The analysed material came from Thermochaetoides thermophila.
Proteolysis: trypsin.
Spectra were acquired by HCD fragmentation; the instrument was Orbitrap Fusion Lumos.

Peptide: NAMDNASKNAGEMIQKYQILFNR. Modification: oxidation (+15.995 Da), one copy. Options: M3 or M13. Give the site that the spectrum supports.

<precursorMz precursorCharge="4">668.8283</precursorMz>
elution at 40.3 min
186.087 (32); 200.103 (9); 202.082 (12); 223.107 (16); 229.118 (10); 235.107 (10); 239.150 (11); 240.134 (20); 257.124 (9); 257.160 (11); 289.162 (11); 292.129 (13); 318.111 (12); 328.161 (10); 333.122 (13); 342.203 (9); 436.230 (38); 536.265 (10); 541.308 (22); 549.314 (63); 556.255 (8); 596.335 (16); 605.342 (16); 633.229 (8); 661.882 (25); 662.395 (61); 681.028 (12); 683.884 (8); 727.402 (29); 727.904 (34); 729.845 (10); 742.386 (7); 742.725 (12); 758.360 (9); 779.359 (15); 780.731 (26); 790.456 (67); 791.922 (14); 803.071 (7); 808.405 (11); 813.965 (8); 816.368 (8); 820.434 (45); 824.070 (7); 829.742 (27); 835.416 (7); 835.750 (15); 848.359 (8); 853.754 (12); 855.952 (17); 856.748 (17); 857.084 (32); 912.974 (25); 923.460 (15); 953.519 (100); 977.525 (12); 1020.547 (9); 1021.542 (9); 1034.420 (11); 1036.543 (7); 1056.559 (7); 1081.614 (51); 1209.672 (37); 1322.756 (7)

Result: site M3, NAM(+15.99)DNASKNAGEMIQKYQILFNR. Checked against y_11²⁺ at 727.402, y_20³⁺ at 780.731 and y_13²⁺ at 820.434: M3 fits, no fit for M13.

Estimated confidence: 99%
Fragment matches: {"953.519": "y_7", "790.456": "y_6", "549.314": "y_4", "662.395": "y_5", "1081.614": "y_8", "820.434": "y_13²⁺", "436.230": "y_3", "1209.672": "y_9", "727.904": "y_11²⁺ isotope", "186.087": "b_2", "727.402": "y_11²⁺", "829.742": "y_21³⁺", "780.731": "y_20³⁺", "661.882": "y_10²⁺", "912.974": "y_15²⁺", "541.308": "y_8²⁺", "855.952": "y_14²⁺", "605.342": "y_9²⁺", "791.922": "y_12²⁺", "292.129": "int. YQ", "333.122": "b_3", "318.111": "int. GEM", "742.725": "y_19³⁺ isotope", "289.162": "y_2", "257.160": "int. QK", "633.229": "b_6", "848.359": "b_8", "1322.756": "y_10", "742.386": "y_19³⁺"}